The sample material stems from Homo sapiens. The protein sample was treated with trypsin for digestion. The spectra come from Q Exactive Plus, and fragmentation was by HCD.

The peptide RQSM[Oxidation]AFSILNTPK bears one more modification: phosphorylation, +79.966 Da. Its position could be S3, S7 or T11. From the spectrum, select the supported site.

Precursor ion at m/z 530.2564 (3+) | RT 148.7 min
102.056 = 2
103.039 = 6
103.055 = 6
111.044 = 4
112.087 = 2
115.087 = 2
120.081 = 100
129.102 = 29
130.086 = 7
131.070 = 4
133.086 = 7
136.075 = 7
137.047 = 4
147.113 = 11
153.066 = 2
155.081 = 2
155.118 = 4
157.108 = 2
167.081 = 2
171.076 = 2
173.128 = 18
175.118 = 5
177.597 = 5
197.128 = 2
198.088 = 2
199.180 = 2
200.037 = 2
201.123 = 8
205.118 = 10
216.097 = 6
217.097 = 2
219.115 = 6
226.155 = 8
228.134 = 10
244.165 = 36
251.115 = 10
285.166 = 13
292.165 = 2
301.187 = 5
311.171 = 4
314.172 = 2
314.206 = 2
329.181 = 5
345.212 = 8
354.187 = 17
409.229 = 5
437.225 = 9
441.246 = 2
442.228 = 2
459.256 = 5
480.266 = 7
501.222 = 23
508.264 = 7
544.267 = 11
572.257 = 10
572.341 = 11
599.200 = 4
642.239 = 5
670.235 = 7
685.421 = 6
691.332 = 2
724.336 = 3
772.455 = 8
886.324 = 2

It is S3, and not S7, that fits b4 at 599.200, b5 at 670.235 and y7 at 772.455. y3 at 345.212, y5 at 572.341 and y7 at 772.455 can be matched with the modification on S3, but not with it on T11. The residue carrying it is S3: RQS[Phospho]M[Oxidation]AFSILNTPK.

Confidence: 99%
Explained peaks: immonium R-NH3 = 112.087 | immonium F = 120.081 | y1-H2O = 129.102 | y1-NH3 = 130.086 | y1 = 147.113 | SI-CO internal = 173.128 | b3-H3PO4++ = 177.597 | NT-H2O internal = 198.088 | SI internal = 201.123 | NT internal = 216.097 | y2-H2O = 226.155 | LN internal = 228.134 | y2 = 244.165 | b4-H3PO4++ = 251.115 | b2 = 285.166 | LNT-H2O internal = 311.171 | SIL internal = 314.206 | LNT internal = 329.181 | y3 = 345.212 | b3-H3PO4 = 354.187 | y4-H2O = 441.246 | y4-NH3 = 442.228 | y4 = 459.256 | b4-H3PO4 = 501.222 | b5-H3PO4 = 572.257 | y5 = 572.341 | b4 = 599.200 | a5 = 642.239 | b5 = 670.235 | y6 = 685.421 | y7 = 772.455 | b7-H2O = 886.324